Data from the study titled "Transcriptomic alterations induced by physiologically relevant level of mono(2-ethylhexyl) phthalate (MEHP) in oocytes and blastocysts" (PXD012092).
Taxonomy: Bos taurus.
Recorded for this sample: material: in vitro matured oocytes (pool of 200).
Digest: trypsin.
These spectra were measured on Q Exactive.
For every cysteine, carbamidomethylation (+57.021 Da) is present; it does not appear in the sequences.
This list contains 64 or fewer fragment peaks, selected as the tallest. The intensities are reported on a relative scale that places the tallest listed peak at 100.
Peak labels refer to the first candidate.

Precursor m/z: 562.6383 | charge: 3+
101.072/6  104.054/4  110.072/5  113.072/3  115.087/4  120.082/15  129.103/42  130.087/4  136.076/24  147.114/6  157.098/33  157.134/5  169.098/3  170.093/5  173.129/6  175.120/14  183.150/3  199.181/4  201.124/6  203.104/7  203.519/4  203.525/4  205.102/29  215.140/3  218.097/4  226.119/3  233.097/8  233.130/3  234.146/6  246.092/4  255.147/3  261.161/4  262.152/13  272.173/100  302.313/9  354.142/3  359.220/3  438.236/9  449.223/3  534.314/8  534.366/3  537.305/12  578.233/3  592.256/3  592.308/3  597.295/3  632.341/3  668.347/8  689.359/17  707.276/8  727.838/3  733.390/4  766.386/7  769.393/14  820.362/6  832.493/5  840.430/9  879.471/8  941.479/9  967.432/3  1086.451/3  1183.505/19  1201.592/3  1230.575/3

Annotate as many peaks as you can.
147.114 = y1, 234.146 = y2, 438.236 = y4, 537.305 = y5, 668.347 = y6, 769.393 = y7, 840.430 = y8, 941.479 = y9, 1201.592 = y11, 129.103 = y1-18, 130.087 = y1-17, 104.054 = immonium M, 120.082 = immonium F, 136.076 = immonium Y

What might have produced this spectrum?
  IKKDPYTATMVGFSK, 0.99

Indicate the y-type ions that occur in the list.
y1, y2, y4, y5, y6, y7, y8, y9 and y11.

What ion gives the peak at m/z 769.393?
The ion observed at m/z 769.393 is y7. It represents the last 7 residues (TMVGFSK), charge 1+.

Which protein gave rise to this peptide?
TBC1 domain family member 15 (TBC1D15, A0A3Q1MTW0), residues 238 to 252.